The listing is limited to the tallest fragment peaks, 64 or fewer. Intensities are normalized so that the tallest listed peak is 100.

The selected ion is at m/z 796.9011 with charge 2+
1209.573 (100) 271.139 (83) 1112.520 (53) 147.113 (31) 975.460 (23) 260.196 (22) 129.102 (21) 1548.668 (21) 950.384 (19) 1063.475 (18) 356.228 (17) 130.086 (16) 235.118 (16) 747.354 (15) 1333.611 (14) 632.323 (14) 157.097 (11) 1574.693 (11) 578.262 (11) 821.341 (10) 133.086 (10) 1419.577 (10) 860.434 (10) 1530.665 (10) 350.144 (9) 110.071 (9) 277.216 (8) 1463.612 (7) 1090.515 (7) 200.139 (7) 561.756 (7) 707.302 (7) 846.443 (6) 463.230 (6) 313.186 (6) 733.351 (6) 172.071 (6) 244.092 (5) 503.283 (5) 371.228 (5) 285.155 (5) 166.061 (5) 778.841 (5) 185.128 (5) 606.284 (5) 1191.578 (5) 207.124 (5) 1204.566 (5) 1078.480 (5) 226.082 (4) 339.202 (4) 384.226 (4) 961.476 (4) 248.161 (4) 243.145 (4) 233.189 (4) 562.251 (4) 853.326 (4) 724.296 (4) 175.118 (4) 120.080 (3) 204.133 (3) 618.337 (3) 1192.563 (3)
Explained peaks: [(147.113, "y1 +K"), (260.196, "y2 +L"), (503.283, "y4 +NE"), (632.323, "y5 +E"), (747.354, "y6 +D"), (860.434, "y7 +I"), (975.460, "y8 +D"), (1112.520, "y9 +H"), (1209.573, "y10 +P"), (157.097, "b2 +VG"), (271.139, "b3 +N"), (384.226, "b4 +L"), (618.337, "b6 +PH"), (733.351, "b7 +D"), (846.443, "b8 +I"), (961.476, "b9 +D"), (1090.515, "b10 +E"), (1204.566, "b11 +N"), (1333.611, "b12 +E"), (130.086, "y1-NH3"), (371.228, "y3-H2O"), (1191.578, "y10-H2O"), (1192.563, "y10-NH3"), (129.102, "a2"), (243.145, "a3"), (356.228, "a4"), (172.071, "GN internal"), (207.124, "PH-CO internal"), (226.082, "EN-H2O internal"), (235.118, "PH internal"), (244.092, "EN internal"), (285.155, "GNL internal"), (350.144, "PHD internal"), (463.230, "LPHD internal"), (707.302, "PHDIDE internal"), (110.071, "imm(H)")]
Peptide candidates: {"VGNLPHDIDENELK": "near certain"}
Molecular formula: C68H109N19O25; Calculated monoisotopic mass: 1591.7842 Da; Share of listed intensity explained: 72%; Measured neutral mass: 1591.788 Da; Cleavage: one end was not made by the enzyme; Order not fixed by the main ion series: V1-G2

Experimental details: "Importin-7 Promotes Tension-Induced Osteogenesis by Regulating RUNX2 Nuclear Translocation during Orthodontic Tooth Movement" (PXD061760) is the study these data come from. The sample material stems from Rattus norvegicus. Experimental condition: material: bone marrow mesenchymal stem cells (lysate); pull-down: anti-IPO7 antibody; extract: immunoprecipitate. Proteolytic enzyme: trypsin. The instrument was Q Exactive. The software merged each recognised isotope cluster into one peak at charge 1.